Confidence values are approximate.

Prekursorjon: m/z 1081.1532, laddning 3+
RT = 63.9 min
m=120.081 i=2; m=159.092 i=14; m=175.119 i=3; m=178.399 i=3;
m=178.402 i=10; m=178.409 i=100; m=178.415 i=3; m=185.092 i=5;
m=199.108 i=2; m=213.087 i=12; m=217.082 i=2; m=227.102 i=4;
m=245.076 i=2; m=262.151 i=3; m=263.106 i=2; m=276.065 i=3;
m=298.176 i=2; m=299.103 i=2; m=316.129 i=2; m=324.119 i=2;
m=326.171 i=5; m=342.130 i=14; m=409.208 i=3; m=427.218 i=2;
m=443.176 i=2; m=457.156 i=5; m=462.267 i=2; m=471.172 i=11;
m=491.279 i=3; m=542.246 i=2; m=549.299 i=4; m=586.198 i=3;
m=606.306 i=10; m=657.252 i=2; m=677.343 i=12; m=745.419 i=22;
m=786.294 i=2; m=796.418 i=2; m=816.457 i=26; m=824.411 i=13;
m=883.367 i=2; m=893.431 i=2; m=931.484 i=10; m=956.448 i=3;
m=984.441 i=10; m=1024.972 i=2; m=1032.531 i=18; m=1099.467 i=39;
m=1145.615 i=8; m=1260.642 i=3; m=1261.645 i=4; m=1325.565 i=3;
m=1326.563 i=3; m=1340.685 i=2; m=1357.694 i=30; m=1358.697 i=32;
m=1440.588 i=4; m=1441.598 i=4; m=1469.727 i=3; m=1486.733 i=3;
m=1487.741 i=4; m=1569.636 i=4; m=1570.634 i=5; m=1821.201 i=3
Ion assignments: 120.081 is immonium F; 159.092 is immonium W; 175.119 is y1; 185.092 is int DP-CO; 199.108 is int PE-CO; 213.087 is int DP; 217.082 is int TD; 227.102 is int PE; 245.076 is int ED; 262.151 is y2; 276.065 is int C(cam)D; 316.129 is int EW; 324.119 is int DPE-H2O; 326.171 is int PDI; 342.130 is int DPE; 427.218 is int PDIT; 457.156 is int DPED; 462.267 is y4; 471.172 is int PEDE; 491.279 is b2; 542.246 is int PDITD; 549.299 is y5; 606.306 is b3; 657.252 is int PEDEW; 677.343 is b4; 745.419 is y7; 786.294 is int PEDEWE; 796.418 is a5; 816.457 is y8; 824.411 is b5; 931.484 is y9; 956.448 is a6; 984.441 is b6; 1032.531 is y10; 1099.467 is b7; 1145.615 is y11; 1260.642 is y12; 1261.645 is y12 iso1; 1325.565 is b9; 1326.563 is b9 iso1; 1357.694 is y13; 1358.697 is y13 iso1; 1440.588 is b10; 1441.598 is b10 iso1; 1486.733 is y14; 1487.741 is y14 iso1; 1569.636 is b11; 1570.634 is b11 iso1
Ranking:
#1 (tmtpro)-GEDAFC(cam)DPEDEWEPDITDAPVSSLSR (high, 99%)
Mods: a TMTpro tag on the N-terminus and carbamidomethylation on C6; Theoretical neutral mass: 3240.4366 Da; Matched intensity: 72%; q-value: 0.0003; Source protein: Kinesin-like protein KIF14 (KIF14, Q15058); Position in protein: 1162-1187; Taxon: Homo sapiens; Observed mass: 3240.438 Da; Order taken from the database: G1-E2, P8-E9, P20-V21, S23-L24

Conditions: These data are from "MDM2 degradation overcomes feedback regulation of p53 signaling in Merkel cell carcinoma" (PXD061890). The sample originates from Homo sapiens. Digestion: trypsin. Setup: Orbitrap Fusion Lumos, HCD.